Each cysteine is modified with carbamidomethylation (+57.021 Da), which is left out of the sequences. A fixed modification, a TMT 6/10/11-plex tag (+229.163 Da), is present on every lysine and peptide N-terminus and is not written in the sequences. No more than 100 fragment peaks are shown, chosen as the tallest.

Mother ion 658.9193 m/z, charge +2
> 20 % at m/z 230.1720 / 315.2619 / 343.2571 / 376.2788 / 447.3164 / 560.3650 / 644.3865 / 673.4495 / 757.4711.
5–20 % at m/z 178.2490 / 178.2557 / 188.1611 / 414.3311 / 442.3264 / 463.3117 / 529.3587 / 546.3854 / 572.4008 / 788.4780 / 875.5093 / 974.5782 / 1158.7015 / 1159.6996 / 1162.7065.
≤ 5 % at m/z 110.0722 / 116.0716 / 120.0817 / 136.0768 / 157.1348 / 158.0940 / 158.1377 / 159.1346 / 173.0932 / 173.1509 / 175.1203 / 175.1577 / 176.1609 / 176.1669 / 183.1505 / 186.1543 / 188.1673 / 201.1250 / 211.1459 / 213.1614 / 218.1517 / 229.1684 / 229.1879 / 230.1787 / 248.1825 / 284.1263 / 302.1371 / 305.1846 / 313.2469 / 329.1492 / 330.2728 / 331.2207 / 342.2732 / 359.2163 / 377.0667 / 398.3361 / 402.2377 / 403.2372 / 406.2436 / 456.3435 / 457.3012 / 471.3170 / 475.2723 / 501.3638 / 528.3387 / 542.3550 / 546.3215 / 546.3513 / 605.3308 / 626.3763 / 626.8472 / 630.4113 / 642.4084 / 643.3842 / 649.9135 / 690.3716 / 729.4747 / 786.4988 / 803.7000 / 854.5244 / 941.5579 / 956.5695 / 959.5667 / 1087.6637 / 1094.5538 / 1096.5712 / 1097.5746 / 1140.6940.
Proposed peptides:
1. LVSDIPSK, high, 99%
PTMs: only the fixed ones
Monoisotopic mass: 1315.8117 Da
Intensity explained: 73%
Backbone bonds with an ion: 7 of 7
Species: Desulfitobacterium hafniense
Specificity: one end was not made by the enzyme
Fragment ions:
* 230.1720 = intact tag
* 644.3865 = b4
* 560.3650 = y3
* 343.2571 = b1
* 376.2788 = y1
* 673.4495 = y4
* 315.2619 = a1
* 757.4711 = b5
* 442.3264 = b2
* 875.5093 = y6
* 974.5782 = y7
* 463.3117 = y2
* 529.3587 = b3
* 414.3311 = a2
* 788.4780 = y5
* 729.4747 = a5
* 302.1371 = VSD internal
* 284.1263 = VSD-H2O internal
* 542.3550 = y3-H2O
* 649.9135 = precursor-H2O++
* 501.3638 = a3
* 941.5579 = b7
* 626.3763 = b4-H2O
* 183.1505 = IP-CO internal
* 854.5244 = b6
* 956.5695 = y7-H2O
* 211.1459 = IP internal

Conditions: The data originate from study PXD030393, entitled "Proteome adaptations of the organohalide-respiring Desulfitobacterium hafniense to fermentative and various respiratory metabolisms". The sample was obtained from Desulfitobacterium hafniense DCB-2. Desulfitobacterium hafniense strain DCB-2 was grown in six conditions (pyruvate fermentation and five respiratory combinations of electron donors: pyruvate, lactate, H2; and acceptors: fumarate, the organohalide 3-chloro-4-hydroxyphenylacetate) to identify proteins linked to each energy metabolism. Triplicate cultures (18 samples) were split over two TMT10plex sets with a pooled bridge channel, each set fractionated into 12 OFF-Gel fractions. Recorded for this sample: strain: DCB-2; material: cells; extract: OFF-Gel peptide fraction; fraction: 06. enzyme=trypsin. How were the spectra acquired? On Orbitrap Fusion Lumos, using HCD.